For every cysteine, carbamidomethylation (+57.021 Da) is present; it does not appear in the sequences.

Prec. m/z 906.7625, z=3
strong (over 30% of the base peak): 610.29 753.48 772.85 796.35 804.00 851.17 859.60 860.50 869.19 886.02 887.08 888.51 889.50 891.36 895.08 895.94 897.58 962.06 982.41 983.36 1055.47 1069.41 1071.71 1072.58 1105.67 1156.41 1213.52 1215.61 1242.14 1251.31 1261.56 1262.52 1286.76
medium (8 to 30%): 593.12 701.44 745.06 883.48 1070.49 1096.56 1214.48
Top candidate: YQHGSIANTIYVASGSSADWTYGAAK (fairly high, 90%)
PTMs: none
Formula: C121H176N32O40
Explained intensity: 45%
Backbone bonds with an ion: 10 of 25
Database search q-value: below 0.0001
Neutral mass: 2717.266 Da
Explained peaks: 610.29 y(6), 753.48 b(14) 2+, 796.35 y(7), 869.19 b(17) 2+, 962.06 b(19) 2+, 982.41 y(9), 983.36 y(9) isotope, 1055.47 b(20) 2+, 1069.41 y(10), 1070.49 y(10) isotope, 1096.56 b(21)-H2O 2+, 1105.67 b(21) 2+, 1156.41 y(11), 1213.52 y(12), 1214.48 y(12) isotope, 1215.61 b(23) 2+, 1251.31 b(24) 2+, 1286.76 b(25) 2+

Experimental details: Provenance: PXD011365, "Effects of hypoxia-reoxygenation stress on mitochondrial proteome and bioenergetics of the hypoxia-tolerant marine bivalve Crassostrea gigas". The sample comes from Magallana gigas. Recorded for this sample: material: gill mitochondria; extract: phosphoprotein-enriched mitochondrial proteins. Digestion of the proteins employed trypsin. Fragment m/z values are accurate only to about 0.5.